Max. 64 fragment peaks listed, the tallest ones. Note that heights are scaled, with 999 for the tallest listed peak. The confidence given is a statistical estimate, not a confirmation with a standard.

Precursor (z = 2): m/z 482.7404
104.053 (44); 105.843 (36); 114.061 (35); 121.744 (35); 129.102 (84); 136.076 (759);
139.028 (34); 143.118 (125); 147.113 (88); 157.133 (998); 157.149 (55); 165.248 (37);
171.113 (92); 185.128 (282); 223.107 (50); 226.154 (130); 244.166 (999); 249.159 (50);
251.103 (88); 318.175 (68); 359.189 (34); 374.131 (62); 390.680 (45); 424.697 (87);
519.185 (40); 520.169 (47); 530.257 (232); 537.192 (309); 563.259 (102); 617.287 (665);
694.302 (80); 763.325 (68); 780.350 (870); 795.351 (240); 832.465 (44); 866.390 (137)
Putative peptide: ALYSGNDPK [99%]
Molecular formula: C42H65N11O15
Mass error: +0.1 ppm
Explained intensity: 76%
Cleavages seen: 6 of 8
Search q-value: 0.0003
Protein: 3-oxoacyl-[acyl-carrier-protein] synthase 2 (fabF, A0A4P9C408)
Protein positions: 206-214
Species: Eubacterium maltosivorans
Fragment matches:
104.053 (44) = ?; 105.843 (36) = ?; 114.061 (35) = ?; 121.744 (35) = ?; 129.102 (84) = y1-H2O; 136.076 (759) = Imm-Y;
139.028 (34) = ?; 143.118 (125) = ?; 147.113 (88) = y1; 157.133 (998) = a2; 157.149 (55) = ?; 165.248 (37) = ?;
171.113 (92) = ?; 185.128 (282) = b2; 223.107 (50) = int. YS-CO; 226.154 (130) = y2-H2O; 244.166 (999) = y2; 249.159 (50) = ?;
251.103 (88) = int. YS; 318.175 (68) = ?; 359.189 (34) = y3; 374.131 (62) = int. SGND; 390.680 (45) = y7++; 424.697 (87) = ?;
519.185 (40) = ?; 520.169 (47) = ?; 530.257 (232) = y5; 537.192 (309) = ?; 563.259 (102) = ?; 617.287 (665) = y6;
694.302 (80) = ?; 763.325 (68) = y7-NH3; 780.350 (870) = y7; 795.351 (240) = ?; 832.465 (44) = ?; 866.390 (137) = ?

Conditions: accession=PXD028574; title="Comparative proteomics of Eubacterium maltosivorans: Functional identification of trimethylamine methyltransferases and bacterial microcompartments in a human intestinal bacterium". Origin (species): Eubacterium maltosivorans. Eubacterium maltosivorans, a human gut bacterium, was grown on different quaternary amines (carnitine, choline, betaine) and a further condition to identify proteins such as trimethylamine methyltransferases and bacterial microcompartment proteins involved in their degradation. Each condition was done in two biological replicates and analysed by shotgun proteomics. Sample conditions: material: cells; medium: basal medium with 2.5 g/L peptone and 2.5 g/L yeast extract; treatment: carnitine; dose: 20 mM; time: late exponential phase. The digest was prepared with trypsin. Instrument: Orbitrap Exploris 480 (fragmentation by HCD).